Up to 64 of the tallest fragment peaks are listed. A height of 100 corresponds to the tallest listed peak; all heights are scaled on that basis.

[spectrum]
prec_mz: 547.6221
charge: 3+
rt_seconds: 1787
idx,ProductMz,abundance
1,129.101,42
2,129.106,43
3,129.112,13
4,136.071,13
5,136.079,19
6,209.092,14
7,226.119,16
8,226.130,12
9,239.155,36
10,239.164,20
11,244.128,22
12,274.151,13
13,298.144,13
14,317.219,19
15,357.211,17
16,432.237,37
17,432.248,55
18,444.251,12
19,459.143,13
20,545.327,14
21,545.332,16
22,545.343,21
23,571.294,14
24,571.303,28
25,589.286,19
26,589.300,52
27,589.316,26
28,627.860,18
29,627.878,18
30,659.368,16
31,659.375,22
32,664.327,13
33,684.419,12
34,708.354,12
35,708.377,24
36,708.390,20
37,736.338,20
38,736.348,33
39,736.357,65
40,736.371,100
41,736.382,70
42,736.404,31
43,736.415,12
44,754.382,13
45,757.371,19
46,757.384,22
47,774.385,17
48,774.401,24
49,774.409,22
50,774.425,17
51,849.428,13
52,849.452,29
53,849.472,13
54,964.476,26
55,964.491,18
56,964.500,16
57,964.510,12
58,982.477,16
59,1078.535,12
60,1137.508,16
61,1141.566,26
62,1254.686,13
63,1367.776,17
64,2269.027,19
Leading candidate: ESVKYFLDNLDKLG 0.99
Modified residues: none | Theoretical neutral mass: 1639.8457 Da | Precursor error: -0.8 ppm | Matched intensity: 31% | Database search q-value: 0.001 | Neutral mass: 1639.844 Da
Fragment annotation:
298.144	b3-H2O
317.219	y3
357.211	LDK internal
432.248	y4
444.251	b4
545.327	y5
589.300	b5-H2O
659.375	y6
736.371	b6-H2O
754.382	b6
757.371	y7-NH3
774.401	y7
774.409	b13-H2O^2
849.452	b7-H2O
964.476	b8-H2O
982.477	b8
1078.535	b9-H2O

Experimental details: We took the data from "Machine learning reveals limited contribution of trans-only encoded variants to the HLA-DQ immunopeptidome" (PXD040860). This one is from Homo sapiens. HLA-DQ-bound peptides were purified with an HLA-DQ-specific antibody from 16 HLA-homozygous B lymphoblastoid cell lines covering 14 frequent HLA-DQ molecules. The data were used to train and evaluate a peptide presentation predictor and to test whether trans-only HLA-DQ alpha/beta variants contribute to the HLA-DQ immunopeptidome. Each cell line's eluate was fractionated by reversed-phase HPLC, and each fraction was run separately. Sample conditions: run type: fraction series; strain: IHW09004; material: HLA-homozygous B lymphoblastoid cells; medium: RPMI with 15% fetal bovine serum and sodium pyruvate; extract: HLA-DQ-bound peptides (SPVL3 antibody affinity eluate); fraction: RP-HPLC fraction 25. There was no protease digestion in this experiment. Acquisition was done on TripleTOF 5600.